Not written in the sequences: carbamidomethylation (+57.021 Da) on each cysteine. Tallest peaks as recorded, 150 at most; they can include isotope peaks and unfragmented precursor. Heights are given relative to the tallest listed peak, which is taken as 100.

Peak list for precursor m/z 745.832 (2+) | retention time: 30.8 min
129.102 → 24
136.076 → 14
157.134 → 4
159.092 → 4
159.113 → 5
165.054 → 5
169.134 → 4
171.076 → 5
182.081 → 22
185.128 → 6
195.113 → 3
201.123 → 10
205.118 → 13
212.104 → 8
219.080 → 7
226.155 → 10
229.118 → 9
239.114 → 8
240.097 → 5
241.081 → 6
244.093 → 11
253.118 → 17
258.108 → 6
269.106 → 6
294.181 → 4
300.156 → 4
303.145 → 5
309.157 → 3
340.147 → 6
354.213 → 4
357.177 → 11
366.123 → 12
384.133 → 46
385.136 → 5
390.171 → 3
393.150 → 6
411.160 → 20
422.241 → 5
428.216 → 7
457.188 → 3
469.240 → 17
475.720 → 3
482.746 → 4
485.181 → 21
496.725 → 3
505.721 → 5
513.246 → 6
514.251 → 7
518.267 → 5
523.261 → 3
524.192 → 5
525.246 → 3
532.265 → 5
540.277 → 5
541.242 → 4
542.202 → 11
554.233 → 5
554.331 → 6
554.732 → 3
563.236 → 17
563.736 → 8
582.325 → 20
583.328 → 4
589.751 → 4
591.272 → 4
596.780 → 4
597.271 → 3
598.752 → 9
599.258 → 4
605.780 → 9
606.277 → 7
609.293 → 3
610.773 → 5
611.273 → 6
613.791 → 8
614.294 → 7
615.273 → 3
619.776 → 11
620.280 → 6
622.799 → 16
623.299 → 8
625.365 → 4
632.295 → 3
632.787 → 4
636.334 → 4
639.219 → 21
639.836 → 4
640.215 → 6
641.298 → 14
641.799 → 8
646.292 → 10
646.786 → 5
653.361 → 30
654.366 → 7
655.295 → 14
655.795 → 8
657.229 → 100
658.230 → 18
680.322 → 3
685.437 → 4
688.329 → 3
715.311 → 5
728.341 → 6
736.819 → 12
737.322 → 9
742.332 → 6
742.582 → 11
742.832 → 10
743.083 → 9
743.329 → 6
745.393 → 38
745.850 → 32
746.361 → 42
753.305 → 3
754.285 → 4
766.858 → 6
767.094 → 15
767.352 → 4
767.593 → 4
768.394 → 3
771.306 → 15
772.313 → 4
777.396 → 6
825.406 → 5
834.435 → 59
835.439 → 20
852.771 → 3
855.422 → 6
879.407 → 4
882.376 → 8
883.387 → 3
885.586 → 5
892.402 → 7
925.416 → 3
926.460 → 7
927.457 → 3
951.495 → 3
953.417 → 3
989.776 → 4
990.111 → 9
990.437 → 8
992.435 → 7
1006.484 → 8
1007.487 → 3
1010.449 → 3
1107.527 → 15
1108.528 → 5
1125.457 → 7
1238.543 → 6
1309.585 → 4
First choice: DMHTGDPKQDLAY
Conf.: confident
Competing matches: nothing close
Mods: none
Elemental formula: C63H95N17O23S
Share of listed intensity explained: 57%
Backbone bonds with an ion: 11 of 12
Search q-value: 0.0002
From protein: Eukaryotic translation initiation factor 3 subunit L (EIF3L, Q9Y262)
Species: Homo sapiens
Peak identities:
- 136.076: Y immonium
- 157.134: internal LA-CO
- 182.081: y1+
- 185.128: internal LA
- 201.123: internal DL-CO
- 219.080: a2+
- 226.155: internal PK
- 229.118: internal DL
- 239.114: internal HT
- 244.093: internal QD
- 253.118: y2+
- 269.106: internal MH
- 300.156: internal DLA
- 354.213: internal PKQ
- 357.177: internal QDL
- 366.123: b3-H2O+
- 384.133: b3+
- 385.136: b3+ 13C
- 411.160: internal HTGD
- 428.216: internal QDLA
- 457.188: a4+
- 469.240: internal DPKQ
- 485.181: b4+
- 505.721: b9++
- 524.192: b5-H2O+
- 542.202: b5+
- 554.233: b10-H2O++
- 554.732: b10-H2O++ 13C
- 563.236: b10++
- 563.736: b10++ 13C
- 582.325: internal PKQDL
- 583.328: internal PKQDL 13C
- 591.272: y5-H2O+
- 609.293: y5+
- 610.773: b11-H2O++
- 611.273: b11-H2O++ 13C
- 613.791: y11-H2O++
- 614.294: y11-H2O++ 13C
- 619.776: b11++
- 620.280: b11++ 13C
- 622.799: y11++
- 623.299: y11++ 13C
- 639.219: b6-H2O+
- 646.292: b12-H2O++
- 646.786: b12-NH3++
- 653.361: internal PKQDLA
- 654.366: internal PKQDLA 13C
- 655.295: b12++
- 655.795: b12++ 13C
- 657.229: b6+
- 658.230: b6+ 13C
- 754.285: b7+
- 834.435: y7+
- 835.439: y7+ 13C
- 882.376: b8+
- 883.387: b8+ 13C
- 1006.484: y9+
- 1007.487: y9+ 13C
- 1107.527: y10+
- 1108.528: y10+ 13C
- 1125.457: b10+
- 1238.543: b11+
- 1309.585: b12+

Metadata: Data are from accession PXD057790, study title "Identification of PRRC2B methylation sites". Biological source: Homo sapiens. Experimental condition: strain: HEK 293T; extract: chymotrypsin digest. The digestion used chymotrypsin. Fragment spectra were generated by HCD and measured on Q Exactive.